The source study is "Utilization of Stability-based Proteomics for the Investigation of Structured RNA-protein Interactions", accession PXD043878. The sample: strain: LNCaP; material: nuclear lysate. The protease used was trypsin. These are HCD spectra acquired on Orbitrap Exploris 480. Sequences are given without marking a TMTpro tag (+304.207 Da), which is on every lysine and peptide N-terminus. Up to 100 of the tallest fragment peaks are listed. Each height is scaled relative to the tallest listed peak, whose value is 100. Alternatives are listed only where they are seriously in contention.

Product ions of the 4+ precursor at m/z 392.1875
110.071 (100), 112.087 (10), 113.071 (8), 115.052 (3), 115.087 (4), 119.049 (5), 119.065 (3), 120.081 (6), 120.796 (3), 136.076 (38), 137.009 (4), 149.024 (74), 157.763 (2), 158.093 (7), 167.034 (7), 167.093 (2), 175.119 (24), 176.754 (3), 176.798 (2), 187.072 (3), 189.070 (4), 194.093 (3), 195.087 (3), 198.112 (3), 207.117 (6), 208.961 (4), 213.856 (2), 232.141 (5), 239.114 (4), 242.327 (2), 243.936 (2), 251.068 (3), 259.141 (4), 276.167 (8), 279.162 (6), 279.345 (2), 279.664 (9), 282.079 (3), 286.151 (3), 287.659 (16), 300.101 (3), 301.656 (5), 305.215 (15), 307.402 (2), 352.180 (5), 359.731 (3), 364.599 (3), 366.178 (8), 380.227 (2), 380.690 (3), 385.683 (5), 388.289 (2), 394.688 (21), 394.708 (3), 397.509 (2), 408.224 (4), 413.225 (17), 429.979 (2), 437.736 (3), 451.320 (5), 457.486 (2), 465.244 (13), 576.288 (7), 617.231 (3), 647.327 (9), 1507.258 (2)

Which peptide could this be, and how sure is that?
#1 CGHEGMAYHTR 99%

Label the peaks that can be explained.
110.07: imm(H), 112.09: imm(R-NH3), 136.08: imm(Y), 158.09: y1-NH3, 167.09: int. GH-CO, 175.12: y1, 187.07: int. EG, 189.07: int. GM, 195.09: int. GH, 198.11: y3-H2O++, 207.12: y3++, 239.11: int. HT, 259.14: y2-NH3, 276.17: y2, 301.66: b3++, 305.22: intact tag, 366.18: b4++, 380.23: a1, 385.68: b5-H2O++, 394.69: b5++, 408.22: b1, 413.23: y3, 465.24: b2, 576.29: y4, 647.33: y5

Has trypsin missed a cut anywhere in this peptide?
Missed cleavages: none.

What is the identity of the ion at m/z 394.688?
The peak at m/z 394.688 belongs to b5++, i.e. the first 5 residues (CGHEG), charge 2+.

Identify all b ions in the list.
b1, b2, b3, b4 and b5.

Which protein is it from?
DNA-directed RNA polymerase I subunit RPA12 (POLR1H, Q9P1U0), residues 90 to 100.